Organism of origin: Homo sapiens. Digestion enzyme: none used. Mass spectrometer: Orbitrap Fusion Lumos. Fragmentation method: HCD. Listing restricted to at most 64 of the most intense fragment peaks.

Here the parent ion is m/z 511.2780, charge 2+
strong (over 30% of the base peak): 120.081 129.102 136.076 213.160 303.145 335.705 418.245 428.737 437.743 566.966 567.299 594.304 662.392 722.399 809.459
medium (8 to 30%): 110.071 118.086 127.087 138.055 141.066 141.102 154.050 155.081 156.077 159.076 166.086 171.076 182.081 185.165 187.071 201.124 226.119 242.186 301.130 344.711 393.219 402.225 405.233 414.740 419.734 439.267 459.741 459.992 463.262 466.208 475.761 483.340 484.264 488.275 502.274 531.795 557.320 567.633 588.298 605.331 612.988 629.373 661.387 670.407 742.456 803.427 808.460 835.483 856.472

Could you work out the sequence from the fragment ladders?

The precursor at m/z 511.2780, charge 2+, has a neutral mass of 1020.541 Da.

y ions in order from the C-terminus, measured from water plus a proton (19.018):
y1 166.086: +147.068 = F
y2 303.145: +137.059 = H
y3 466.208: +163.063 = Y
y4 594.304: +128.096 = K
y5 722.399: +128.095 = K
y6 835.483: +113.084 = L/I
Spacing between the final y ion and MH+: 186.07 = maybe W, or A + D, or E + G; order not shown

For the b series, read from the N-terminus and start from a proton (1.007):
b ion 187.071: +186.064 = maybe W, or A + D, or E + G; order not shown
b ion 856.472: +669.401 = a gap (residues unknown)
The gap from the last b ion to the whole peptide (MH+, less water) is 147.07, which corresponds to F

What the steps support is (186.064 Da)LKKYHF; they leave the rest open. Mass does not tell L from I, so L stands for either.

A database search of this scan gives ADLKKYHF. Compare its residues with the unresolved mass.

186.064: AD, 186.064 by calculation
Whole peptide: calculated 1020.539 Da, measured 1020.541.

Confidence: 99%
Ion assignments:
y6++: 418.245
b7++: 428.737
y4: 594.304
y5: 722.399
Imm-F: 120.081
y2: 303.145
Imm-Y: 136.076
Imm-H: 110.071
y7++: 475.761
KKYH internal: 557.320
b2: 187.071
y1: 166.086
y3: 466.208
prec-H2O++: 502.274
y6: 835.483
b7-H2O++: 419.734
a2: 159.076
b7: 856.472